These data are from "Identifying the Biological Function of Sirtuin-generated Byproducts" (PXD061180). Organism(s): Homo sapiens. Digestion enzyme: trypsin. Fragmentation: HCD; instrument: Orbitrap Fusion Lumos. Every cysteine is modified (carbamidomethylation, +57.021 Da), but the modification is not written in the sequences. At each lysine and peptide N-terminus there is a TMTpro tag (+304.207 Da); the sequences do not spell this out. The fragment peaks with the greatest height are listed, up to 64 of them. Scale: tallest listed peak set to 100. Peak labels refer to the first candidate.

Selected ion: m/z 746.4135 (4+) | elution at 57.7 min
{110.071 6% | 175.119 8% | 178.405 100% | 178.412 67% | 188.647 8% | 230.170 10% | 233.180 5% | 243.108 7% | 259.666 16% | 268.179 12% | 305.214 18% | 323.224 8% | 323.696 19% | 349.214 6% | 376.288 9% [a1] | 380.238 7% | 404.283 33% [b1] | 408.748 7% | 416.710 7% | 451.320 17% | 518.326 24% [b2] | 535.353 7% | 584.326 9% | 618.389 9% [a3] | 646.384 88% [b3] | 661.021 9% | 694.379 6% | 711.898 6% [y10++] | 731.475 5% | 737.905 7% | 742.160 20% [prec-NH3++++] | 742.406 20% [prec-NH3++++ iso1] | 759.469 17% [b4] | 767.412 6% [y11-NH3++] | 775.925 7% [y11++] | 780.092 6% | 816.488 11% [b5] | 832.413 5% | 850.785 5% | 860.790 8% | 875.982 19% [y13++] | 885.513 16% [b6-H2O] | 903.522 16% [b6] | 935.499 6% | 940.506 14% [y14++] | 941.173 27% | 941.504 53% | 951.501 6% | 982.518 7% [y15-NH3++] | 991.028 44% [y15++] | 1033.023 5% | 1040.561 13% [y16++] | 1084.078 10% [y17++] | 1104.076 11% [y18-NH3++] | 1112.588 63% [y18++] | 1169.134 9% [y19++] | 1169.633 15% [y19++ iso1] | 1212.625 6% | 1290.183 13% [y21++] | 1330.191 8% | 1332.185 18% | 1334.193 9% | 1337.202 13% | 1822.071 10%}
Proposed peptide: VNQIGSVTESLQACKLAQANGW [more likely than not, 70%]
Precursor neutral mass: 2981.625 Da